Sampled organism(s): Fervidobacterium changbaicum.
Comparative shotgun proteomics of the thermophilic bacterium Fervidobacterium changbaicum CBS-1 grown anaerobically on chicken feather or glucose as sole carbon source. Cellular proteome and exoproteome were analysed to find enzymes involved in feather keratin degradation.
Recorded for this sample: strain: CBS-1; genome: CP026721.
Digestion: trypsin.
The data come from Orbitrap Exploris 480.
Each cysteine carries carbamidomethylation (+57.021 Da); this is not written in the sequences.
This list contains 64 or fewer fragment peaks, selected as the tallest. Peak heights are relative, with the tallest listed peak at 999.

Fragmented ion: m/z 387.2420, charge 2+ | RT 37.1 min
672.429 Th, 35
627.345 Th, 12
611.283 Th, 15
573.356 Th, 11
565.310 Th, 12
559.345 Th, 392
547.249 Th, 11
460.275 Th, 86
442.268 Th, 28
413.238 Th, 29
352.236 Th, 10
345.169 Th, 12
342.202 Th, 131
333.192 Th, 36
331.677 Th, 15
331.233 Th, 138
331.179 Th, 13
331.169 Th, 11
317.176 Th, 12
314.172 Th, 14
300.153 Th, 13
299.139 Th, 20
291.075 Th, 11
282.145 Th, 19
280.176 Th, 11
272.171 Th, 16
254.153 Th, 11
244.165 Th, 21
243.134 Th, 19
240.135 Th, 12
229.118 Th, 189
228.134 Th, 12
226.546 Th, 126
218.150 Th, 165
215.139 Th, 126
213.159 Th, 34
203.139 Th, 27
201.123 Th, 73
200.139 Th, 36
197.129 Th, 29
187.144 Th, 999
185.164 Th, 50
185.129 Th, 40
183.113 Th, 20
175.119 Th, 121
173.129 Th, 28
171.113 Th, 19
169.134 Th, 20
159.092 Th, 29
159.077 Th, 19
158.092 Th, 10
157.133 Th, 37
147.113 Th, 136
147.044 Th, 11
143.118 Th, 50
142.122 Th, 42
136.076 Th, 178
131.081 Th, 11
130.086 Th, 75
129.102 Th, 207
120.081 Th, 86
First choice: TIVELAK
Chance of being right: 98%
Lower-ranked matches: none in contention
Calculated monoisotopic mass: 772.4695 Da
Precursor error: -0.0 ppm
Cleavages seen: 6 of 6
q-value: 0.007
Protein: DUF3798 domain-containing protein (CBS1_05965, A0ABX5QSL4)
Residues: 140-146
Observed mass: 772.469 Da
Labelled peaks: y1-H2O 129.102; y1-NH3 130.086; y1 147.113; internal LA-CO 157.133; internal LA 185.129; internal IV-CO 185.164; a2 187.144; b2-H2O 197.129; y2-H2O 200.139; y2-NH3 201.123; internal IV 213.159; b2 215.139; y2 218.150; internal VE 229.118; internal EL 243.134; y5 2+ 280.176; internal ELA 314.172; y3 331.233; internal IVE 342.202; internal VELA 413.238; y4-H2O 442.268; y4 460.275; y5 559.345; y6 672.429